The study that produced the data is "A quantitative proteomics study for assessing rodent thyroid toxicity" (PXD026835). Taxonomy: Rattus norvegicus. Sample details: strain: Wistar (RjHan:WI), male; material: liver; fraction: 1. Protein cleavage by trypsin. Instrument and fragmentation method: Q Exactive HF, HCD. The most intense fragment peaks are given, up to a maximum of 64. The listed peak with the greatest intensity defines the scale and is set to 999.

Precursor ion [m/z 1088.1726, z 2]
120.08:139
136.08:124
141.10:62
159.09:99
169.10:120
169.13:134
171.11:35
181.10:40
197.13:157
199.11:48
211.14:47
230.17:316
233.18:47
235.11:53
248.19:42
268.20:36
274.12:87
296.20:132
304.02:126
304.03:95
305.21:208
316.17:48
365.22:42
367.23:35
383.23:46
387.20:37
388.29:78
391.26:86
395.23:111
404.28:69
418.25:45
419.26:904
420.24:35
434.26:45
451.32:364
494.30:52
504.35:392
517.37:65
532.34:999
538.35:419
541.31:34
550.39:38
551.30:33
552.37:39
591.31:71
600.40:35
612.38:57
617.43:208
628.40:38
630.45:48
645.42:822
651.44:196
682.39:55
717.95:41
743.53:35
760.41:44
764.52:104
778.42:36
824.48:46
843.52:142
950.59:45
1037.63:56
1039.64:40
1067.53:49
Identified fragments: 159.09 = W immonium | 169.13 = PV-CO internal | 171.11 = PT-CO internal | 181.10 = PT-H2O internal | 197.13 = PV internal | 199.11 = PT internal | 211.14 = LP internal | 274.12 = SW internal | 296.20 = PVV internal | 305.21 = cleaved tag | 383.23 = PVVS internal | 387.20 = SWL internal | 391.26 = a1 | 395.23 = PTPV internal | 419.26 = b1 | 451.32 = y1 | 494.30 = PTPVV internal | 504.35 = a2 | 532.34 = b2 | 538.35 = y2 | 617.43 = a3 | 628.40 = b3-NH3 | 645.42 = b3 | 651.44 = y3 | 682.39 = PVVSWL internal | 764.52 = y4 | 843.52 = b5 | 950.59 = y5 | 1037.63 = y6 | 1039.64 = b7
Shortlist: {"[TMTpro]-NLLPTPVVSWLISK[TMTpro]": "near certain"}
Chemical formula: C91[13C]14H173N19[15N]4O25 | Precursor error: -0.8 ppm | Explained intensity: 73% | Cleavages seen: 11 of 13 | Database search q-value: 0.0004 | Species: Rattus norvegicus | Stretches of unproven order: P4-T5, P6-V7